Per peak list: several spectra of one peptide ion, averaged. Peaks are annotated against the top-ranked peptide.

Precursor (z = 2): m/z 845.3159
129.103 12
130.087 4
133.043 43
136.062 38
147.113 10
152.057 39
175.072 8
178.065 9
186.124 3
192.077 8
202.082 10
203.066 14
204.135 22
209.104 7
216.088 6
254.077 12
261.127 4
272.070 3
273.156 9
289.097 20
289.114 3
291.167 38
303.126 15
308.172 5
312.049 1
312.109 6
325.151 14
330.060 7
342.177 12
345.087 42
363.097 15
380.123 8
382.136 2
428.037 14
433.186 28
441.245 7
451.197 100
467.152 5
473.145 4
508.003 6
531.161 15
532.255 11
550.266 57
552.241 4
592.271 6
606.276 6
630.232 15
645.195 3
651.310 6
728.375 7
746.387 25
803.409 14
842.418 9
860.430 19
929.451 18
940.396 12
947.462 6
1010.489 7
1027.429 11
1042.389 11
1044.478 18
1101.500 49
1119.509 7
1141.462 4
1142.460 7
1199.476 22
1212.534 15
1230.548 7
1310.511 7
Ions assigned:
  147.113 y1 +K
  204.135 y2 +G
  291.167 y3 +S
  451.197 y4 +C[Carbamidomethyl]
  550.266 y5 +V
  746.387 y7 +PV
  803.409 y8 +G
  860.430 y9 +G
  1027.429 y10 +S[Phospho]
  1142.460 y11 +D
  1199.476 y12 +G
  203.066 b2 +DS
  363.097 b3 +C[Carbamidomethyl]
  129.103 y1-H2O
  130.087 y1-NH3
  186.124 y2-H2O
  273.156 y3-H2O
  433.186 y4-H2O
  532.255 y5-H2O
  728.375 y7-H2O
  842.418 y9-H2O
  929.451 y10-H3PO4
  1044.478 y11-H3PO4
  1101.500 y12-H3PO4
  1310.511 y13-NH3
  345.087 b3-H2O
  473.145 b4-H2O
  645.195 b6-H2O
  1042.389 b11-H3PO4
  1141.462 b12-H3PO4
  175.072 a2
  289.097 internal C[Carbamidomethyl]Q
  133.043 immonium C(cam)
Likeliest peptide: DSC[Carbamidomethyl]QGDS[Phospho]GGPVVC[Carbamidomethyl]SGK 99%
PTMs: carbamidomethylation on C3, phosphorylation on S7 and carbamidomethylation on C13 | Formula: C61H101N20O30PS2 | Theoretical neutral mass: 1688.6172 Da | Order not shown by the fragments: D1-S2, P10-V11

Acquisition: Sample from Escherichia coli. The technique used to fragment the peptides was HCD.